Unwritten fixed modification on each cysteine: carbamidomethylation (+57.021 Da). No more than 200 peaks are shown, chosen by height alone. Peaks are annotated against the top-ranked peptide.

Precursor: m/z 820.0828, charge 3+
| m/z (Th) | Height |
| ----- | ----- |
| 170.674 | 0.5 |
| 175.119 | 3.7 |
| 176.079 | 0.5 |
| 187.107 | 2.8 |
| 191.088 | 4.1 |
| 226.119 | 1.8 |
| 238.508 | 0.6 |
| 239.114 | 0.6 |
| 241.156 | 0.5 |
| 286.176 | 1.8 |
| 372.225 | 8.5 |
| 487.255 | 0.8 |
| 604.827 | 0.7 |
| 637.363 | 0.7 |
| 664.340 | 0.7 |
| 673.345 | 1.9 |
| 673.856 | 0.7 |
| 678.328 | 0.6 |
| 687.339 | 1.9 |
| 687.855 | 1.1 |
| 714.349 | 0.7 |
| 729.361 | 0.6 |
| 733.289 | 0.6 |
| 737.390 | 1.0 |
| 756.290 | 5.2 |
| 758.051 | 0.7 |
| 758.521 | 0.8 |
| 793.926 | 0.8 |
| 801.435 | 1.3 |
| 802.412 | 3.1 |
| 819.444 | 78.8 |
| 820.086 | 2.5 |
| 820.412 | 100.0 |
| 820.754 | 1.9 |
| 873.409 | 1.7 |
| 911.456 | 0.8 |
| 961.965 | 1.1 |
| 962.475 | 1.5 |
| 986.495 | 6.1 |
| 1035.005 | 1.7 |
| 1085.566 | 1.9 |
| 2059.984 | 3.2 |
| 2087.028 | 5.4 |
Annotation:
ion	m/z
y3 +PQK	372.225
y4 +D	487.255
y7 +GAN	729.361
y9 +GS	873.409
y10 +I	986.495
y11 +V	1085.566
y17^2	911.456
y18^2 +T	961.965
y19 +H	2059.984
y21^3 +VL	758.051
b2 +SV	187.107
b3 +V	286.176
b6 +LHT	637.363
b12^2	687.339
b20	2087.028
b12-H2O^2	678.328
b20-H2O^2	1035.005
parent^3	820.086
int PQ	226.119
int HT	239.114
y18^2 iso1	962.475
Candidate sequences:
* SVVLHTSHHTHHVIGSGANDPQK	high, 99%
Modifications: none; Monoisotopic mass: 2457.2262 Da; Mass error: +0.2 ppm; Cleavages seen: 11 of 22; Protein: 2-methylcitrate dehydratase (prpD, A0ABY3YSM0); Location: 313-335; Measured neutral mass: 2457.227 Da

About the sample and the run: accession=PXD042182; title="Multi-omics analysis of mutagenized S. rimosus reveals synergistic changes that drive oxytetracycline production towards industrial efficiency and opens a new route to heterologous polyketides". Organism of origin: Streptomyces rimosus subsp. rimosus. Enzyme: trypsin. The mass spectrometer used for acquisition was Q Exactive HF. Note that fragments of known charge are reported as if singly charged.